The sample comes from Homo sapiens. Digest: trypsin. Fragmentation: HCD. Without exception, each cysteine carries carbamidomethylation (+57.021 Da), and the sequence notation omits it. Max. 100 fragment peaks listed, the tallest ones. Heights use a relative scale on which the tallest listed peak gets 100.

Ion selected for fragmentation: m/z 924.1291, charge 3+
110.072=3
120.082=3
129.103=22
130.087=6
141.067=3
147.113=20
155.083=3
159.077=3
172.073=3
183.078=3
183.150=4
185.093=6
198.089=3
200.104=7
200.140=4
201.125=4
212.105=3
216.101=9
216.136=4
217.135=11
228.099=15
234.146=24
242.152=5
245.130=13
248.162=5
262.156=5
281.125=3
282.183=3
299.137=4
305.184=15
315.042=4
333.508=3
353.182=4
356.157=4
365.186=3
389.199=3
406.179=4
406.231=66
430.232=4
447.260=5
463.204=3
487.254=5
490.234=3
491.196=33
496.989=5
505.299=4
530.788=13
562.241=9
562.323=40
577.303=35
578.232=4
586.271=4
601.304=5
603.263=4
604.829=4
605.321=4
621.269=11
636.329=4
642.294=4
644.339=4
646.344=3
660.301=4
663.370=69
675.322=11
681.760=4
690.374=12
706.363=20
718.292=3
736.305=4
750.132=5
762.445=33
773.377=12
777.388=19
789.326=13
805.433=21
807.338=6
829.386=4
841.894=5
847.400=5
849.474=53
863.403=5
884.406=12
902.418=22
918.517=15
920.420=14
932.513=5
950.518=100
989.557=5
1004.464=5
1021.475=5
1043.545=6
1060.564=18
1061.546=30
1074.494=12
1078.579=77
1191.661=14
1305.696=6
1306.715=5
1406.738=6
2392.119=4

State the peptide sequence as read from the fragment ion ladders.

The precursor, m/z 924.1291 with charge state 3+, has neutral mass 2769.365 Da.

y ions, from the C-terminus, starting at water plus a proton (19.018):
y1 147.113: +128.095 = K
y2 234.146: +87.033 = S
y3 305.184: +71.038 = A
y4 406.231: +101.047 = T
y5 505.299: +99.068 = V
y6 562.323: +57.024 = G
y7 663.370: +101.047 = T
y8 762.445: +99.075 = V
y9 849.474: +87.029 = S
y10 950.518: +101.044 = T
y11 1078.579: +128.061 = Q
y12 1191.661: +113.082 = L/I
y13 1305.696: +114.035 = N
y14 1406.738: +101.042 = T
Final y -> MH+: 1363.63 = an unresolved gap

b series, read from the N-terminus, starting from a proton (1.007):
b2 159.077: +158.070 = a gap that fits A + S, or G + T (order open)
b(n) 490.234: +331.157 = an unresolved gap
b(n) 621.269: +131.035 = M
b(n) 736.305: +115.036 = D
b(n) 807.338: +71.033 = A
b(n) 920.420: +113.082 = L/I
b(n) 1021.475: +101.055 = T

The complement of y 1406.738 lies 343.17 from b 1021.475: an unresolved gap

Reading, N- to C-terminus: <158.070><331.157>MDALT<343.17>TNLQTSVTGVTASK (unresolved stretches are given as masses). L is written for L/I.

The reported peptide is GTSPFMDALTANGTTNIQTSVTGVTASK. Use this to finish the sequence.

The gap of 158.070 is GT, calculated 158.069.
The gap of 331.157 is SPF, calculated 331.153.
The gap of 343.17 is ANGT, calculated 343.149.
Whole peptide: calculated 2769.349 Da, measured 2769.365.

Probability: 99%
Assigned peaks: [(120.082, "imm. F"), (129.103, "y1-H2O"), (130.087, "y1-NH3"), (141.067, "b2-H2O"), (147.113, "y1"), (159.077, "b2"), (172.073, "int(NG)"), (185.093, "int(SP)"), (198.089, "int(TN-H2O)"), (201.125, "int(VT)"), (216.101, "int(TN)"), (216.136, "y2-H2O"), (217.135, "int(PF-CO)"), (228.099, "b3-H2O"), (234.146, "y2"), (242.152, "int(IQ)"), (245.130, "int(PF)"), (305.184, "y3"), (389.199, "y4-NH3"), (406.231, "y4"), (430.232, "int(TTNI)"), (463.204, "int(SPFM)"), (490.234, "b5"), (491.196, "int(PFMD)"), (505.299, "y5"), (530.788, "y11-H2O^2"), (562.323, "y6"), (603.263, "b6-H2O"), (621.269, "b6"), (646.344, "y7-NH3"), (663.370, "y7"), (675.322, "int(PFMDAL)"), (718.292, "b7-H2O"), (736.305, "b7"), (762.445, "y8"), (789.326, "b8-H2O"), (807.338, "b8"), (849.474, "y9"), (902.418, "b9-H2O"), (920.420, "b9"), (932.513, "y10-H2O"), (950.518, "y10"), (1021.475, "b10"), (1060.564, "y11-H2O"), (1061.546, "y11-NH3"), (1074.494, "b11-H2O"), (1078.579, "y11"), (1191.661, "y12"), (1305.696, "y13"), (1406.738, "y14")]